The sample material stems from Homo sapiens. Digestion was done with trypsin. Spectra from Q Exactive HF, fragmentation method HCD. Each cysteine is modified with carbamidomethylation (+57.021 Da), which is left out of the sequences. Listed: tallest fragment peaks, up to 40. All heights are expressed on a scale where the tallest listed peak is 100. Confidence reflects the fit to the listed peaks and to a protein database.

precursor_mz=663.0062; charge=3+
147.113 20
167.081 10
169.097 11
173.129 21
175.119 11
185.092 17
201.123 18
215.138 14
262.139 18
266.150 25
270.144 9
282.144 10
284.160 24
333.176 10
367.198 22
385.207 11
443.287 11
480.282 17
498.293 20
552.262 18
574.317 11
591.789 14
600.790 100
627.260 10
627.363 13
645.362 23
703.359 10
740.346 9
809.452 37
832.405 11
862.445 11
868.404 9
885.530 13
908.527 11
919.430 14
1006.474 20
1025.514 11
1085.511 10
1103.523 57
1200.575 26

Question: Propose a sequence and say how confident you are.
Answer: AAPSVTLFPPSSEELQAN[Deamidated]K
Probability correct: 0.99
Could also be: none in contention

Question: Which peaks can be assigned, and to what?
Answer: 147.113 y1+, 262.139 y2+, 333.176 y3+, 574.317 y5+, 703.359 y6+, 832.405 y7+, 919.430 y8+, 1006.474 y9+, 1103.523 y10+, 552.262 y10++, 1200.575 y11+, 600.790 y11++, 1085.511 y10-H2O+, 591.789 y11-H2O++, 167.081 internal PS-H2O, 169.097 internal AP, 173.129 internal VT-CO, 185.092 internal PS, 201.123 internal VT, 215.138 internal TL, 266.150 internal PSV-H2O, 282.144 internal PPS, 284.160 internal PSV, 385.207 internal PSVT, 498.293 internal PSVTL, 627.260 internal PPSSEE, 645.362 internal PSVTLF